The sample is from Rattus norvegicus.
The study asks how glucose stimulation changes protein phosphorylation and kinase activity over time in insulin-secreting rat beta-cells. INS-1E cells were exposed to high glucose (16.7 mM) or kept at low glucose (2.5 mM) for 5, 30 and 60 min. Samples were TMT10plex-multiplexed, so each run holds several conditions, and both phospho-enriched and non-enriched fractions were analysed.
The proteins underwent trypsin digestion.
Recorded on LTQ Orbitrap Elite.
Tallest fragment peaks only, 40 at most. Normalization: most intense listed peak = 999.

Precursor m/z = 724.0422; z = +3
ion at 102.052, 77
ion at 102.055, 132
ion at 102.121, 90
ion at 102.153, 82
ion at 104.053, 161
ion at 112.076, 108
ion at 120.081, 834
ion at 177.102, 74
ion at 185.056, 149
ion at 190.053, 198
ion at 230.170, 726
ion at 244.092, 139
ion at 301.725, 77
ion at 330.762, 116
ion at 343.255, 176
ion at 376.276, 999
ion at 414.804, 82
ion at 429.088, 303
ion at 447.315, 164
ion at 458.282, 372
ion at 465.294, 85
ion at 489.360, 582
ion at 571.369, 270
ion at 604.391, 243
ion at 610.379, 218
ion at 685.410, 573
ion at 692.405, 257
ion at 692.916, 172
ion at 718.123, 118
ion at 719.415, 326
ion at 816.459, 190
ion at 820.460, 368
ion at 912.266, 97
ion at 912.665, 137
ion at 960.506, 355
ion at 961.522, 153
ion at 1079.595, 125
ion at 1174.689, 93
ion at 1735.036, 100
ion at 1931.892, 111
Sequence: [+229.1629]-IDINMSGFNETDDLK[+229.1629]
Confidence in the match: 99%
Competing matches: n/a
Modified residues: a TMT 6/10/11-plex tag on the N-terminus and a TMT 6/10/11-plex tag on K15 | Theoretical neutral mass: 2169.1029 Da | Precursor error: +0.8 ppm | Explained intensity: 67% | Cleavages seen: 11 of 14
Peak assignments: 102.055: imm(E) | 104.053: imm(M) | 120.081: imm(F) | 230.170: whole tag | 244.092: internal NE | 343.255: b1 | 376.276: y1 | 458.282: b2 | 489.360: y2 | 571.369: b3 | 604.391: y3 | 685.410: b4 | 719.415: y4 | 816.459: b5 | 820.460: y5 | 960.506: b7